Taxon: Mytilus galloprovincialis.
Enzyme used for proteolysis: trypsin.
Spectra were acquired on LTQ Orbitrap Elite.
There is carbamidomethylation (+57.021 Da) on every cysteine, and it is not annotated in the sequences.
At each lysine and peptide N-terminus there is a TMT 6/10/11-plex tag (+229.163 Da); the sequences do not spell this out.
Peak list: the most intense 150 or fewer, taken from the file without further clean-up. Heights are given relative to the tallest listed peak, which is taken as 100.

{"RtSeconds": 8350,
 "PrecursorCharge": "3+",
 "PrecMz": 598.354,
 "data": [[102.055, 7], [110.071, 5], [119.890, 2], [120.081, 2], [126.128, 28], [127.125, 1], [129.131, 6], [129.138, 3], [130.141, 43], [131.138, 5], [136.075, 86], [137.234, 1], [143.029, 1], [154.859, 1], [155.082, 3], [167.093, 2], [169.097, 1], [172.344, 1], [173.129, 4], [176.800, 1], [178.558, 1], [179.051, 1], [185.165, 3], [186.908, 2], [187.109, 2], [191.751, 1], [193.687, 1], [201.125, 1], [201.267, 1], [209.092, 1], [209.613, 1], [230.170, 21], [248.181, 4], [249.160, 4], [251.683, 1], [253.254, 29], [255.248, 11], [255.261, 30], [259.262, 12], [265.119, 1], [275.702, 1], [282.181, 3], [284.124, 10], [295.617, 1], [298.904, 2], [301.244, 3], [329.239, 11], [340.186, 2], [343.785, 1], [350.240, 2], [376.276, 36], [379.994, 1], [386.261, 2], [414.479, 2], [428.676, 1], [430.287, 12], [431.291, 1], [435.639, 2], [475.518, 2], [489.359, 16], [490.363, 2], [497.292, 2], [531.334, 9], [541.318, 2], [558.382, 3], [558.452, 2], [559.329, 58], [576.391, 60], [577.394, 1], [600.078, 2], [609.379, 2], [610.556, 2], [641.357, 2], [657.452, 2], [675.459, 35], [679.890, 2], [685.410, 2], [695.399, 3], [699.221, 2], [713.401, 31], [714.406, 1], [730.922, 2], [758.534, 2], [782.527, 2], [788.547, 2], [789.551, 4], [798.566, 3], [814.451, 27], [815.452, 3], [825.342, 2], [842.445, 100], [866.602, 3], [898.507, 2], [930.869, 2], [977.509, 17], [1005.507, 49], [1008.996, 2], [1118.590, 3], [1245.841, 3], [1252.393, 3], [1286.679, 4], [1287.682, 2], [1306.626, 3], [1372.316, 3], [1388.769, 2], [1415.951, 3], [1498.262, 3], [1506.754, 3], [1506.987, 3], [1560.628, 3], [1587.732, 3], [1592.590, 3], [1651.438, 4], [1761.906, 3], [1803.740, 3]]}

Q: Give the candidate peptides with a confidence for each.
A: VTEPGEYLVSIK
Confidence in the match: secure

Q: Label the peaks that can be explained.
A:
102.055	imm E
126.128	reporter ion
127.125	reporter ion
129.131	reporter ion
129.138	reporter ion
130.141	reporter ion
131.138	reporter ion
136.075	imm Y
155.082	PG internal
169.097	VS-18 internal
173.129	SI-28 internal
187.109	VS internal
201.125	SI internal
230.170	intact tag
284.124	EPG internal
301.244	a1
329.239	b1
376.276	y1
386.261	y5-17^2
430.287	b2
431.291	b2 13C
489.359	y2
490.363	y2 13C
531.334	a3
541.318	b3-18
558.382	y3-18
559.329	b3
576.391	y3
577.394	y3 13C
657.452	y4-18
675.459	y4
685.410	a5
695.399	b5-18
713.401	b5
714.406	b5 13C
788.547	y5
814.451	a6
815.452	a6 13C
842.445	b6
977.509	a7
1005.507	b7
1118.590	b8
1286.679	b10-18
1287.682	b10-18 13C